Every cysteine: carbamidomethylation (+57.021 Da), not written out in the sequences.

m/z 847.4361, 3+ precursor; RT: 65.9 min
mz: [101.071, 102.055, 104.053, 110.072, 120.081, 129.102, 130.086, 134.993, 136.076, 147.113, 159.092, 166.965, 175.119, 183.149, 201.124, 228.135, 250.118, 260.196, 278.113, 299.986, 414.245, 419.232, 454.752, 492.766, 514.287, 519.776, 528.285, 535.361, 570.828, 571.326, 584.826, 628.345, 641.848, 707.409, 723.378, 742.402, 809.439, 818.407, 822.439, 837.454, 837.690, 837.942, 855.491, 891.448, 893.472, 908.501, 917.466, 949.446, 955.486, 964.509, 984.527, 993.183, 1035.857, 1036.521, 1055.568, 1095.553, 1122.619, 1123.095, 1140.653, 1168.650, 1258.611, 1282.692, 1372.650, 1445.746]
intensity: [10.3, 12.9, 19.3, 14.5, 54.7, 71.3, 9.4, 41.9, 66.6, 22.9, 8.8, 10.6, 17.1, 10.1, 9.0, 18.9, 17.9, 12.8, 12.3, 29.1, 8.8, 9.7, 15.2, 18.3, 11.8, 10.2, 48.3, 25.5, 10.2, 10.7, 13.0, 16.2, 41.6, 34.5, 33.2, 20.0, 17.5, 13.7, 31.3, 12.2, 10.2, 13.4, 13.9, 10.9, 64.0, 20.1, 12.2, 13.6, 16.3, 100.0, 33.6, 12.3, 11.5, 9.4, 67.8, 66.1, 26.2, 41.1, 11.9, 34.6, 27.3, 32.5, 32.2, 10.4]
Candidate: FPNRLNLEAINYMAADGDFKIK - very high, 99%
Mods: none
Molecular formula: C115H178N30O33S
Precursor mass error: -1.1 ppm
Bonds covered: 14 of 21
Organism: Homo sapiens
Residues whose order the peaks leave open: F1-N6, G17-D18, F19-K20
Peak assignments:
102.06: immonium E
104.05: immonium M
120.08: immonium F
129.10: y1-18
130.09: y1-17
136.08: immonium Y
147.11: y1
228.14: internal LN
250.12: internal NY-28
260.20: y2
278.11: internal NY
492.77: b8^2
519.78: b9-17^2
528.29: b9^2
535.36: y4
584.83: b10^2
641.85: b11^2
707.41: y6
723.38: b12^2
742.40: b6
822.44: y7
855.49: b7
891.45: y16-17^2
893.47: y8
964.51: y9
984.53: b8
1055.57: b9
1095.55: y10
1140.65: a10
1168.65: b10
1258.61: y11
1282.69: b11
1372.65: y12
1445.75: b12

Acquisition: Sample source (organism): Homo sapiens. Cleaved with trypsin. Fragmentation technique: HCD.